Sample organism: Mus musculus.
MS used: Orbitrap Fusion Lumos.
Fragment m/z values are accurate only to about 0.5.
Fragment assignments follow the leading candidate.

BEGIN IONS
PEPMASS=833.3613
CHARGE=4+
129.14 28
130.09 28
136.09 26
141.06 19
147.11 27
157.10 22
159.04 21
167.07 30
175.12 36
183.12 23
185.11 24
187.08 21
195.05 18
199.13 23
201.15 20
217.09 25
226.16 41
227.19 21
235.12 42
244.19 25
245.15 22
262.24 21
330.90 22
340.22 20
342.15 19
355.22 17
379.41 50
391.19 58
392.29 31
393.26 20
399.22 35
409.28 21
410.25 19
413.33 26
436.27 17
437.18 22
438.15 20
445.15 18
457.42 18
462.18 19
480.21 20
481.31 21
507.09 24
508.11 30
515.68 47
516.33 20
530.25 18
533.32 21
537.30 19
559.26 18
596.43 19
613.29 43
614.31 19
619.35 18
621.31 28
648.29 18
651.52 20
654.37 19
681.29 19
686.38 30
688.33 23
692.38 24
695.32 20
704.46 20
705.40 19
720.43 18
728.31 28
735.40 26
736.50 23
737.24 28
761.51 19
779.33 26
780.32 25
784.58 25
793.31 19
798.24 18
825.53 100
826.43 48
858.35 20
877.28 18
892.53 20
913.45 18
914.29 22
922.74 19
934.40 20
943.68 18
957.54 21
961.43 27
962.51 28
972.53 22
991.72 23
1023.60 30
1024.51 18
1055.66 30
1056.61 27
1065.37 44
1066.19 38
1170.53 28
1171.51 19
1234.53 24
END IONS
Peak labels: y1 +R 175.12 | y2 +S 262.24 | y3 +H 399.22 | y5 +TI 613.29 | y6 +D 728.31 | y7 +P 825.53 | y7²⁺ 413.33 | y8 +F 972.53 | y10 +DM(ox) 1234.53 | y14²⁺ 858.35 | y17²⁺ +DSE 1023.60 | b2 +AS 159.04 | b5 +DPH 508.11 | b6 +L 621.31 | b8 +GT 779.33 | b9 +L 892.53 | y1-H2O 157.10 | b2-H2O 141.06 | b10-H3PO4 961.43 | b10-H3PO4²⁺ 481.31 | b14-H3PO4²⁺ 695.32 | a5 480.21 | b10²⁺ or b11-H3PO4²⁺ 530.25 | y5 13C 614.31 | y7 13C 826.43
Putative peptide: ASDPHLGTLS(ph)PEDSELETHDM(ox)FPDTIHSR (strong, 85%) / ASDPHLGTLSPEDS(ph)ELETHDM(ox)FPDTIHSR (very weak, 10%)
Positional isomers that this scan does not fully resolve.
Chemical formula: C137H209N38O55PS
Intensity explained: 29%
Bonds covered: 15 of 28
Protein match: Mitogen-activated protein kinase kinase kinase kinase 2 (Map4k2, Q61161)
Species: Mus musculus
Observed mass: 3329.416 Da
Order not shown by the fragments: A1-S2, D3-H5, G7-T8, S10-E12, D13-E15, L16-H19, D20-M21, T25-I26